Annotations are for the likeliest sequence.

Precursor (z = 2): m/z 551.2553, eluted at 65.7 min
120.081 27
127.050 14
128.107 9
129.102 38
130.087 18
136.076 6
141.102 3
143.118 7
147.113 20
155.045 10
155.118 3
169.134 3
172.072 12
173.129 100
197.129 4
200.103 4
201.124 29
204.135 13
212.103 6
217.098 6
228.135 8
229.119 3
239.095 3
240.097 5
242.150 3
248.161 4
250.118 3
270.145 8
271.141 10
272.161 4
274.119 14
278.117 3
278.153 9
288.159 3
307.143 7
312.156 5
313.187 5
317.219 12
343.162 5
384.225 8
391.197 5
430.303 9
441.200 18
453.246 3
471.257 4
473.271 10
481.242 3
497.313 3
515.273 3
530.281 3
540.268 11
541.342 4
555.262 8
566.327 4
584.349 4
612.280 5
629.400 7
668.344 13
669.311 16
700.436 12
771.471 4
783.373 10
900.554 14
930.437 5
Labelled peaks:
mz,ion
147.113,y(1) +K
278.153,y(2) +M
555.262,y(4) +NY
668.344,y(5) +L
783.373,y(6) +D
930.437,y(7) +F
172.072,b(2) +GN
129.102,y(1)-H2O
130.087,y(1)-NH3
155.045,b(2)-NH3
343.162,DLN internal
391.197,LNY internal
120.081,immonium F
136.076,immonium Y
Interpretation: GNFDLNYMK
Est. probability: 0.99
Modifications: none
Precursor error: -0.0 ppm
Bond coverage: 6 of 8
Neutral mass: 1100.496 Da
Order taken from the database: G1-N2, N6-Y7

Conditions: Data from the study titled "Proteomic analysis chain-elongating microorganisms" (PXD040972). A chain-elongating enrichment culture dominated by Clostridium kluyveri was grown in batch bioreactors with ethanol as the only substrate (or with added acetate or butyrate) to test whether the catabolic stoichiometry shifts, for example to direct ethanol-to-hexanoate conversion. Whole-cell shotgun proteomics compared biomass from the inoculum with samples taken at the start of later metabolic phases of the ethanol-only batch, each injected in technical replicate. Sample conditions: organism: Clostridium kluyveri-dominated enrichment culture; material: cell pellet; medium: mineral medium. Proteins were proteolysed with trypsin. The mass spectrometer used was Q Exactive, with HCD as the fragmentation method.